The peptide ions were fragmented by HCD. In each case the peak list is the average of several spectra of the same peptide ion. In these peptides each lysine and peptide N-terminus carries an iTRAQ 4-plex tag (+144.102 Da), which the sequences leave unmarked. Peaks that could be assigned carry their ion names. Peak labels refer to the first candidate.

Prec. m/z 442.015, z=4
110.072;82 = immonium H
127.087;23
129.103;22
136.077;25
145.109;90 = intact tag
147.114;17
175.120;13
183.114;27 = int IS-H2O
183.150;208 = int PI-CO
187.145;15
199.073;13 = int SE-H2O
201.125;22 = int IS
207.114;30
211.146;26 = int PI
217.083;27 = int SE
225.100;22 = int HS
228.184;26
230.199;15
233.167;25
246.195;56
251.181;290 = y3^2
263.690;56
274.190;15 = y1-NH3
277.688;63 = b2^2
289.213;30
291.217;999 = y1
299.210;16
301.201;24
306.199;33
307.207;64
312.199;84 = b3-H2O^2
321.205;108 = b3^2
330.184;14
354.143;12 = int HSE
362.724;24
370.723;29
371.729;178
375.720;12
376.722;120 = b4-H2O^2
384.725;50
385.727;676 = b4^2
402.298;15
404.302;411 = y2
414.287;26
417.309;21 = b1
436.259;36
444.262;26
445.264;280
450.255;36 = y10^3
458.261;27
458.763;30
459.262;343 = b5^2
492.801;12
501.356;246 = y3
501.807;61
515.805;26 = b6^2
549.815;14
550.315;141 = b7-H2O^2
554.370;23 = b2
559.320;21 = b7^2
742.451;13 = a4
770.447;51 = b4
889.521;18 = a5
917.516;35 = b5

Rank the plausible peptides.
1. KHSEFISFPIK (99%)

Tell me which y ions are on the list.
y1, y2, y3 and y10.

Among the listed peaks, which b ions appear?
b1, b2, b3, b4, b5, b6 and b7.

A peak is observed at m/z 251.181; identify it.
m/z 251.181 is assigned as y3^2, that is, the last 3 residues (PIK), charge 2+.